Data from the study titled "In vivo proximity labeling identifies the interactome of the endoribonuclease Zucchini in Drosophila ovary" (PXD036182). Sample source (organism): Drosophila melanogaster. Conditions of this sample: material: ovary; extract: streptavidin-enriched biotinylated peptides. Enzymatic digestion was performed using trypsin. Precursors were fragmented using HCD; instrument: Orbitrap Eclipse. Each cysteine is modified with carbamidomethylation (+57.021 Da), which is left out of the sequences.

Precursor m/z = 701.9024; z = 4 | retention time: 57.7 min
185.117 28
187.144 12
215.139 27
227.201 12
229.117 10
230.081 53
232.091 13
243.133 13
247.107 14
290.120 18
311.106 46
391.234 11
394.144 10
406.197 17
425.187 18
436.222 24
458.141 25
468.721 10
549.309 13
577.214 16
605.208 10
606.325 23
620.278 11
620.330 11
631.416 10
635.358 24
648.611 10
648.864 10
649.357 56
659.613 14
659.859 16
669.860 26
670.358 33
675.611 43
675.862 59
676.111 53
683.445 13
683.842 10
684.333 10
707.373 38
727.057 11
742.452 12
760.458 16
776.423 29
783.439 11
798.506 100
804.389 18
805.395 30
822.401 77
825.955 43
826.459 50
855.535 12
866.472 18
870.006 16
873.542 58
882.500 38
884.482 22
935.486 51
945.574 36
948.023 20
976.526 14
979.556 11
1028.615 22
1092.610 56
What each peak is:
m/z 436.22: y4
m/z 549.31: y5
m/z 606.33: y6
m/z 707.37: y7
m/z 822.40: y8
m/z 935.49: y9
m/z 243.13: b2
m/z 406.20: b3
m/z 760.46: b6
m/z 873.54: b7
m/z 804.39: y8-18
m/z 742.45: b6-18
m/z 855.54: b7-18
m/z 870.01: b16-18^2
m/z 215.14: a2
Proposed peptides: {"ELYIKLIPNKTAGTLTIIDTGIGMTK": "probable"}
Modified residues: none; Chemical formula: C127H218N30O38S; Precursor error: +1.3 ppm; Share of listed intensity explained: 25%; Cleavages seen: 10 of 25; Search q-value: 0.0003; Protein: Heat shock protein 83 (Hsp83, P02828); Protein's organism: Drosophila melanogaster; Precursor neutral mass: 2803.580 Da